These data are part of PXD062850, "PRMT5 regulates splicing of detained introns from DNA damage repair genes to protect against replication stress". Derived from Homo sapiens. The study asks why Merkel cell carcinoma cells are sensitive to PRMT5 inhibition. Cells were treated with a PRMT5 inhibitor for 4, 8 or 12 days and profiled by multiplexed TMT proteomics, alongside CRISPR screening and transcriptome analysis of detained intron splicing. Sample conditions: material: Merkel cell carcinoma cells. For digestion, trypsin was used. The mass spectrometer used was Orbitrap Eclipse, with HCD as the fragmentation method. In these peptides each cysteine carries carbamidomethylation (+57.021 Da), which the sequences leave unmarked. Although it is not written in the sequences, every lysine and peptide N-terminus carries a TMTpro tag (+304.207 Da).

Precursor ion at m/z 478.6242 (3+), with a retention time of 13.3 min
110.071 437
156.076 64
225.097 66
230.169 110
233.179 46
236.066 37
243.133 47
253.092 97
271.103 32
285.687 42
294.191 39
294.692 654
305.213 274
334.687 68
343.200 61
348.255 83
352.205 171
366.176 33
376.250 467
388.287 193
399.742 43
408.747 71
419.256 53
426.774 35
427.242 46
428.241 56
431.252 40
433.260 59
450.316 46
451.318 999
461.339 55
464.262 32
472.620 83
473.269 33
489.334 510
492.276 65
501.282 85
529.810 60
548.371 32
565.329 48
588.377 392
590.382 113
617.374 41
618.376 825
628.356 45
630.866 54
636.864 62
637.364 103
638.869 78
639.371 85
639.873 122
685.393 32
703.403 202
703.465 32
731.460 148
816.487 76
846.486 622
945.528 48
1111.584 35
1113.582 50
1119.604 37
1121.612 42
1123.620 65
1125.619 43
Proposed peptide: ALELDHK - 99%
Calculated monoisotopic mass: 1432.8535 Da; Precursor mass error: -1.9 ppm; From protein: DnaJ homolog subfamily C member 7 (DNAJC7, Q99615); Protein's organism: Homo sapiens; Neutral mass: 1432.851 Da
Explained peaks:
451.318 y1
618.376 b3
294.692 y2++
846.486 b5
489.334 b2
376.250 b1
110.071 immonium H
588.377 y2
305.213 cleaved tag
703.403 y3
352.205 y3++
731.460 b4
590.382 a3
253.092 internal DH
472.620 prec-H2O+++
348.255 a1
816.487 y4
408.747 y4++
225.097 internal DH-CO
492.276 b6++
343.200 y3-H2O++
529.810 y6++
461.339 a2
945.528 y5
243.133 internal LE
399.742 y4-H2O++
473.269 y5++
366.176 internal LDH
464.262 y5-H2O++
703.465 a4
685.393 y3-H2O